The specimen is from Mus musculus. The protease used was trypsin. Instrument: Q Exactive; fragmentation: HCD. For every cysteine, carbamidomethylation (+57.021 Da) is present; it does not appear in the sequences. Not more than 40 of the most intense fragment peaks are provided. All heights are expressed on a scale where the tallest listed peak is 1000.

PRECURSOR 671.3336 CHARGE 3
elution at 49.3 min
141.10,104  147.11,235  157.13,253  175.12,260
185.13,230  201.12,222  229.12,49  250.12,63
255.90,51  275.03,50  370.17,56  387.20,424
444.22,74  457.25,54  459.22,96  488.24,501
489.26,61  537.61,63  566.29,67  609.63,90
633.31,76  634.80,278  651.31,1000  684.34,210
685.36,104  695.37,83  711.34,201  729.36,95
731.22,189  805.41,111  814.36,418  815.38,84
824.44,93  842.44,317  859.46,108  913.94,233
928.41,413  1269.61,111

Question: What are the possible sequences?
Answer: EVLHSYLK(gg)NYYTPDR, 99%

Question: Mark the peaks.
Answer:
- y1, 175.12
- a2, 201.12
- b2, 229.12
- y3-NH3, 370.17
- y3, 387.20
- y4, 488.24
- b5, 566.29
- y5-H2O, 633.31
- y5, 651.31
- b6-H2O, 711.34
- b6, 729.36
- y6, 814.36
- b7-H2O, 824.44
- b7, 842.44
- y7, 928.41

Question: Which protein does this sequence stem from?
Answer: Mitochondrial-processing peptidase subunit alpha (Pmpca, Q9DC61), residues 235 to 249.

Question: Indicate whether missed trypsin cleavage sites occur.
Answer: Zero.

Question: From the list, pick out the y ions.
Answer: y1, y3, y4, y5, y6 and y7.

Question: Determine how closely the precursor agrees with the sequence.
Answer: The theoretical value, m/z 671.3339, yields a relative error of -0.5 ppm.